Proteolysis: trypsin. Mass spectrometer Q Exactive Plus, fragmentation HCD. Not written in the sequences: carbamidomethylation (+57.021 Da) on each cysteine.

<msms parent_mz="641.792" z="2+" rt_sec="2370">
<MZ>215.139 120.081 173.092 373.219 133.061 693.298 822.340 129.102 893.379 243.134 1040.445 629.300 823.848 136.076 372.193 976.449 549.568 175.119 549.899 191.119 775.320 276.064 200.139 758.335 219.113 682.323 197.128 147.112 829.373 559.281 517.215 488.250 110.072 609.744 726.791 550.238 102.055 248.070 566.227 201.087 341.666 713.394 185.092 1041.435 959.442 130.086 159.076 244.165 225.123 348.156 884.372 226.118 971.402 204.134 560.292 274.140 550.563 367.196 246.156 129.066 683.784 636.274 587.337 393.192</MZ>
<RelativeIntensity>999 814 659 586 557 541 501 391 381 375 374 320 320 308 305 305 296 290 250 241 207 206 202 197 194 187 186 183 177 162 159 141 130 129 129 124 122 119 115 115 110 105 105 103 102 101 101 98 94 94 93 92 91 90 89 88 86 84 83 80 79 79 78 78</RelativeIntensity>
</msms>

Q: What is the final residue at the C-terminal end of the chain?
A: Residue: arginine (R).

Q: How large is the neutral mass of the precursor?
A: 1281.569 Da, i.e. (m/z − 1.00728) × 2.

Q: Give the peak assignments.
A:
* 215.139 = a2
* 120.081 = immonium F
* 693.298 = y6
* 822.340 = y7
* 893.379 = y8
* 243.134 = b2
* 1040.445 = y9
* 629.300 = y6-CH4SO
* 372.193 = b3-H2O
* 976.449 = y9-CH4SO
* 175.119 = y1
* 102.055 = a1
* 225.123 = b2-H2O
* 348.156 = internal FAE
* 246.156 = y2
* 636.274 = y5
* 393.192 = y3

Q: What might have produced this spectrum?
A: EIFAEGNEM[Oxidation]AR (high, 99%)